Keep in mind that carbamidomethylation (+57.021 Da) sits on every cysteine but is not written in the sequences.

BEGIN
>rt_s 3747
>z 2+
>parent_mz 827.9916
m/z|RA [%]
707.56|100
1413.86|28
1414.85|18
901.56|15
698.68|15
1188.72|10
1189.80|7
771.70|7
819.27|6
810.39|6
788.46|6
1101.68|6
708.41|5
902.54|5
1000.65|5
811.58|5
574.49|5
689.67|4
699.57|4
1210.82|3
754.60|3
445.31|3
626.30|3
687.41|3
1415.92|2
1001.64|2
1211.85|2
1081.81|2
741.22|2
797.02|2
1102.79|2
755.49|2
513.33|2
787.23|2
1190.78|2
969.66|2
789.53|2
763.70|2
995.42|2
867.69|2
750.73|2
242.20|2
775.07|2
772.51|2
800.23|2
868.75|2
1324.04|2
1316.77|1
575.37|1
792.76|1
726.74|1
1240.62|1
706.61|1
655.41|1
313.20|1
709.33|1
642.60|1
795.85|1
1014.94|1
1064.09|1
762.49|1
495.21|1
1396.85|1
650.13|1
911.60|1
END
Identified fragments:
y4 445.31
y5 574.49
y6 687.41
y7 788.46
y8 901.56
y9 1000.65
y10 1101.68
y11 1188.72
y13 1413.86
y13²⁺ 707.56
y14²⁺ 771.70
b7 754.60
b10 1081.81
b11 1210.82
y13-H2O²⁺ 698.68
y5 iso1 575.37
b7 iso1 755.49
y7 iso1 789.53
y8 iso1 902.54
y9 iso1 1001.64
y10 iso1 1102.79
y11 iso1 1189.80
b11 iso1 1211.85
y13 iso1 1414.85
Interpretation: IKPQSTVITLEIQGK
Reliability: 0.99
Mods: none | Monoisotopic mass: 1653.9665 Da | Matched intensity: 75% | Bonds covered: 10 of 14 | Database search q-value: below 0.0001 | Measured neutral mass: 1653.969 Da | Stretches of unproven order: P3-Q4, I12-K15

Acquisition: Material from Staphylococcus aureus subsp. aureus str. Newman was analysed. Sample conditions: strain: Newman; material: cells; medium: chemically defined medium without methionine; treatment: methionine addition after methionine deprivation; dose: 10 mM methionine; time: 240 min after methionine addition; method: Orbitrap Elite, label-free. Proteolysis: trypsin. Precursors were fragmented using CID. Low-resolution MS/MS; allow 0.5 m/z on fragment masses.